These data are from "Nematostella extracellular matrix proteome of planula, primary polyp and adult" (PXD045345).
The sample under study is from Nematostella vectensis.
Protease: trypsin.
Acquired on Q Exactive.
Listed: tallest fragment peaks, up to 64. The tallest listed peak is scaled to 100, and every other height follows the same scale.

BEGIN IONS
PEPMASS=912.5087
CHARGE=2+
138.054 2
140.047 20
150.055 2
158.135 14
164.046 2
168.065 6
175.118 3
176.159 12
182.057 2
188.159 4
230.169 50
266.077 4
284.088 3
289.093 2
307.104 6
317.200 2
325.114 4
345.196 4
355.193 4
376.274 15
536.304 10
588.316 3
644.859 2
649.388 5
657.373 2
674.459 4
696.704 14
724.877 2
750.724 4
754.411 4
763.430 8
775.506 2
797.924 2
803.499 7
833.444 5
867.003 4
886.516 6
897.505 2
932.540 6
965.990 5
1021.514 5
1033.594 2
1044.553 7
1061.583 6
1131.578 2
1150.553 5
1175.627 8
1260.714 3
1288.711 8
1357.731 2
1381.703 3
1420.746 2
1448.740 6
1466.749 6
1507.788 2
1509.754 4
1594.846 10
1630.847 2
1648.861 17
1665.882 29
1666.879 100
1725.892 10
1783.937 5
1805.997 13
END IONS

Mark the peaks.
* 376.274 = y1
* 536.304 = y2
* 649.388 = y3
* 763.430 = y4
* 1021.514 = y6
* 1150.553 = y7
* 754.411 = y8^2+
* 317.200 = b1
* 674.459 = b2
* 803.499 = b3
* 932.540 = b4
* 1061.583 = b5
* 1175.627 = b6
* 588.316 = b6^2+
* 1288.711 = b7
* 644.859 = b7^2+
* 1448.740 = b8
* 724.877 = b8^2+
* 1044.553 = b5-17
* 775.506 = a3
* 1033.594 = a5
* 1260.714 = a7
* 1420.746 = a8
* 230.169 = cleaved tag

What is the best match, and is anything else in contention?
(+229.16)-SK(+229.16)EEENLC(+57.02)K(+229.16)
P(correct): 99%

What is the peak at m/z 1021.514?
The signal at m/z 1021.514 is annotated y6: the last 6 residues (EENLCK), charge 1+.